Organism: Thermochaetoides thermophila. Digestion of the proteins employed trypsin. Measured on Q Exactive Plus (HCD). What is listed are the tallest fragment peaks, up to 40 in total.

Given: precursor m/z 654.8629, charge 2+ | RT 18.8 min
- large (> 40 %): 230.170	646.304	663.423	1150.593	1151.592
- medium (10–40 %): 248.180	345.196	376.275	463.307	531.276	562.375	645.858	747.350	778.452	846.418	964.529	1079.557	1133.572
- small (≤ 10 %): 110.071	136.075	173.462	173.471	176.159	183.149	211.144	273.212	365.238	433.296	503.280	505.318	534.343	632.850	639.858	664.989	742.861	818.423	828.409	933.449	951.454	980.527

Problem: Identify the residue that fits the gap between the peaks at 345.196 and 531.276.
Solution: Peak-to-peak difference 186.080; matches tryptophan (W), residue mass 186.079.

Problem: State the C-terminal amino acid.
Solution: Lysine, K.

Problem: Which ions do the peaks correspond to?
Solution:
m/z 376.275: y1
m/z 463.307: y2
m/z 562.375: y3
m/z 663.423: y4
m/z 778.452: y5
m/z 964.529: y6
m/z 345.196: b1
m/z 531.276: b2
m/z 646.304: b3
m/z 747.350: b4
m/z 846.418: b5
m/z 933.449: b6
m/z 828.409: b5-H2O
m/z 503.280: a2
m/z 818.423: a5
m/z 645.858: p-H2O 2+
m/z 230.170: whole tag

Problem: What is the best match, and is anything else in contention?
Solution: [TMT6plex]-DWDTVSK[TMT6plex]
Chance of being right: 99%

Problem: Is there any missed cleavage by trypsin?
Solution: Missed sites: 0.

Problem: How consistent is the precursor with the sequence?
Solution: Error in ppm: -1.1 (calculated m/z 654.8636).

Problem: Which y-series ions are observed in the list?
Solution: y1, y2, y3, y4, y5 and y6.